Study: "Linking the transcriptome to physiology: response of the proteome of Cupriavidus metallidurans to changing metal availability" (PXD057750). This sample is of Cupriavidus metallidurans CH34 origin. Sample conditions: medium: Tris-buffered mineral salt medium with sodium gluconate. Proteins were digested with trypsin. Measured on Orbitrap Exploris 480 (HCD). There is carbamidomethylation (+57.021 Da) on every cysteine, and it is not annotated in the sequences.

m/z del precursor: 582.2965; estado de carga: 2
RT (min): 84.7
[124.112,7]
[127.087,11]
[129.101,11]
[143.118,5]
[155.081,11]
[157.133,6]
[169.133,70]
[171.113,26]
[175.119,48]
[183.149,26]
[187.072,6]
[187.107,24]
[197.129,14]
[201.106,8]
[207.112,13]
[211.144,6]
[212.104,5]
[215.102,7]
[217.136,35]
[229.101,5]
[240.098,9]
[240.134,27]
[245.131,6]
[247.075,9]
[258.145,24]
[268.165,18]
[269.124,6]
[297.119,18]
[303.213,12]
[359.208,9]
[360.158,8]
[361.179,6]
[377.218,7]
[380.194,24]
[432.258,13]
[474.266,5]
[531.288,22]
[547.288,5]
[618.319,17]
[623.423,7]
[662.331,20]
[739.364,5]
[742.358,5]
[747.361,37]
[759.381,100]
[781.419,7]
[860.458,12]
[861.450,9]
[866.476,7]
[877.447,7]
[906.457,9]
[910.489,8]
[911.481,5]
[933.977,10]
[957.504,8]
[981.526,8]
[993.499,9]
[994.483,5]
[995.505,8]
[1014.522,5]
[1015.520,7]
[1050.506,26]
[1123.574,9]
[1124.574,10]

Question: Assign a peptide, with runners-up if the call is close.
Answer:
1. IGSFPMGLADR (secure, 99%)

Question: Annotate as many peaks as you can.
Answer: 759.381: y7; 175.119: y1; 240.134: b3-H2O; 171.113: b2; 1050.506: y10; 380.194: y7^2; 258.145: b3; 531.288: y5; 662.331: y6; 906.457: y8; 361.179: y3; 143.118: a2; 474.266: y4; 742.358: y7-NH3
Probable co-eluting peptide: IMDVLGRPIDEAGPIEADEKR, charge 4, m/z 581.80; its peaks: 245.131: b2; 303.213: y2; 360.158: b3; 432.258: y3; 618.319: y5; 747.361: y6; 957.504: y8; 1014.522: y9